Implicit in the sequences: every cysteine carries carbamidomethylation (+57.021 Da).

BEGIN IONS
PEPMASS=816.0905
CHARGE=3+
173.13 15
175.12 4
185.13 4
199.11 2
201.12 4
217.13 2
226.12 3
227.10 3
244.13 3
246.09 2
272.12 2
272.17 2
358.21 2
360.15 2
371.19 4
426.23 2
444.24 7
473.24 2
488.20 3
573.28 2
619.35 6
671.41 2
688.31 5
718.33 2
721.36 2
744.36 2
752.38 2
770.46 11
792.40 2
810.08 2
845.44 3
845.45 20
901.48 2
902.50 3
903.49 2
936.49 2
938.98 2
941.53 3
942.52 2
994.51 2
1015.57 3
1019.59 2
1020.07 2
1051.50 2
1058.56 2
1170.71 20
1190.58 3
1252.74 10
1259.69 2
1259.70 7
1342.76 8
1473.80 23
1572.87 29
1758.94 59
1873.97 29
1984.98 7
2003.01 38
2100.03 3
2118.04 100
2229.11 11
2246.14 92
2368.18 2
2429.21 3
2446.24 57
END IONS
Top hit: SLKDEDWVMGDIVWTLINRR, probability 0.99
Calculated monoisotopic mass: 2445.2475 Da; Precursor mass error: +0.9 ppm; Intensity explained: 80%; Backbone bonds with an ion: 10 of 19; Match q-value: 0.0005; Organism: Nematostella vectensis; Precursor neutral mass: 2445.250 Da
Explained peaks: a2 (173.13), y1 (175.12), b2 (201.12), int(KD) (244.13), b4-H2O (426.23), b4 (444.24), int(KDED) (488.20), b5 (573.28), b6 (688.31), parent-H2O³⁺ (810.08), y7-NH3 (941.53), y9 (1170.71), y11 (1342.76), y12 (1473.80), y13 (1572.87), y14 (1758.94), y15 (1873.97), b17-NH3 (1984.98), y16 (2003.01), y17-H2O (2100.03), y17 (2118.04), y18-NH3 (2229.11), y18 (2246.14), parent (2446.24)

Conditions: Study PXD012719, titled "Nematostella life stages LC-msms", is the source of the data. The origin of the sample is Nematostella vectensis. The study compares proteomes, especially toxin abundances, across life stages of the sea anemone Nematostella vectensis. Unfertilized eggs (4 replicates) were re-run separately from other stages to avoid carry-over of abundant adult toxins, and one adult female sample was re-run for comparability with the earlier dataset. Digestion of the proteins employed trypsin. Mass spectrometer used: Q Exactive. These are deconvoluted peaks, so an ion of higher charge, the precursor included, can appear at its 1+ m/z.